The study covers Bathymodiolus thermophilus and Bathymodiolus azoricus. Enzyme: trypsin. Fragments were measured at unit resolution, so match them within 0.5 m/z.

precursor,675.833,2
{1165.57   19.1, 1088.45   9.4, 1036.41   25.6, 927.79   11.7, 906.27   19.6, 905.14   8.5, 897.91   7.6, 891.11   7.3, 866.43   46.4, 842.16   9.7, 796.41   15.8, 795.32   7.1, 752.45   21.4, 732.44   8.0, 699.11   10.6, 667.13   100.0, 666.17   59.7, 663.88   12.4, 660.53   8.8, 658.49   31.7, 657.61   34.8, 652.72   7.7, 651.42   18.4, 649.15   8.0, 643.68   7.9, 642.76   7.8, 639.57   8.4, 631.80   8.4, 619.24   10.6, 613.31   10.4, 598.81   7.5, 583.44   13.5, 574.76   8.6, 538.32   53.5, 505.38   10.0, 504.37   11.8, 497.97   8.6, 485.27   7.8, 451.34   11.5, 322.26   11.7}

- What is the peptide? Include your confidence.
  GQEGLNTLSEFR
Assignment confidence: confident
Other possibilities: nothing close

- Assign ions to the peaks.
  y2+ (322.26), y3+ (451.34), b5+ (485.27), y4+ (538.32), y10++ (583.44), y5+ (651.42), parent-H2O++ (667.13), y6+ (752.45), b8-H2O+ (795.32), b8-NH3+ (796.41), y7+ (866.43), y10+ (1165.57)

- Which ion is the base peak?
  For m/z 667.13, the assignment is parent-H2O++: the whole peptide after loss of water.

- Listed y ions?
  y2, y3, y4, y5, y6, y7 and y10.

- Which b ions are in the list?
  b5.